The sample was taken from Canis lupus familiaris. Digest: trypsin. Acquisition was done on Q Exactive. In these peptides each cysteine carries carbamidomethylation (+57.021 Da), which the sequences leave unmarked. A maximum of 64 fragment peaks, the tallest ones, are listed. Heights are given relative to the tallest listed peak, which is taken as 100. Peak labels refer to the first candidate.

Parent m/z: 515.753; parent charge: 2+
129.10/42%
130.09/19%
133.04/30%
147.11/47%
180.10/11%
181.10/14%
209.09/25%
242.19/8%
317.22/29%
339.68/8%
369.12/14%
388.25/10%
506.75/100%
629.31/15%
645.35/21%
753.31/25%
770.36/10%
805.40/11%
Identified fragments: prec-18^2+ 506.75 | y1 147.11 | y1-18 129.10 | imm(C(cam)) 133.04 | y3 317.22 | b2-17 209.09 | b7-18 753.31 | y6 645.35 | y1-17 130.09 | b3-17 369.12 | y7 805.40 | y4 388.25
Proposed peptides:
1. QPCEQAGLK, 99%
Mods: only the fixed ones
Matched intensity: 85%
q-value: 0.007
Order not fixed by the main ion series: Q1-P2, E4-Q5, G7-L8